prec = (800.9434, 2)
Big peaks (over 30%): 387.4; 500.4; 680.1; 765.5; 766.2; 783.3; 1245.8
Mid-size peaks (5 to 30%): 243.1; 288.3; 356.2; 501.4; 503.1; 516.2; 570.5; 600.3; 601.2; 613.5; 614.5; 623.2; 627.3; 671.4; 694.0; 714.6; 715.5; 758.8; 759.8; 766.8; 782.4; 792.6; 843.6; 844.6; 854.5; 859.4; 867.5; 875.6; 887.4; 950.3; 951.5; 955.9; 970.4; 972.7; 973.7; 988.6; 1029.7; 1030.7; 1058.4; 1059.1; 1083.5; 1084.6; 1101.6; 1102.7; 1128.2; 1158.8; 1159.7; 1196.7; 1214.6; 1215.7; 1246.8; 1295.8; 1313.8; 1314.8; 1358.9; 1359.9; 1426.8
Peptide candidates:
  IELSE[Carbamidomethyl]EETLLVIR - 0.45
  IELSEE[Carbamidomethyl]ETLLVIR - 0.30
The site of the modification is ambiguous.
Measured neutral mass: 1599.872 Da
Fragment matches (best match): 243.1 [b2]; 288.3 [y2]; 356.2 [b3]; 387.4 [y3]; 500.4 [y4]; 501.4 [y4+i]; 613.5 [y5]; 680.1 [y11^2]; 714.6 [y6]; 715.5 [y6+i]; 843.6 [y7]; 844.6 [y7+i]; 859.4 [a7]; 887.4 [b7]; 970.4 [b8-H2O]; 972.7 [y8]; 988.6 [b8]; 1083.5 [b9-H2O]; 1084.6 [b9-H2O+i]; 1101.6 [b9]; 1102.7 [b9+i]; 1158.8 [y9]; 1159.7 [y9+i]; 1196.7 [b10-H2O]; 1214.6 [b10]; 1215.7 [b10+i]; 1245.8 [y10]; 1246.8 [y10+i]; 1295.8 [b11-H2O]; 1313.8 [b11]; 1314.8 [b11+i]; 1358.9 [y11]; 1359.9 [y11+i]; 1426.8 [b12]

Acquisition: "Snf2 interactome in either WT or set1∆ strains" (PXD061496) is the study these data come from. Organism: Saccharomyces cerevisiae. Sample details: material: Snf2-GFP affinity purification; extract: GFP nanobody pull-down, in-gel trypsin digest. Protease for the digest: trypsin. Analysis was carried out on Orbitrap Fusion. Fragments were measured at unit resolution, so match them within 0.5 m/z.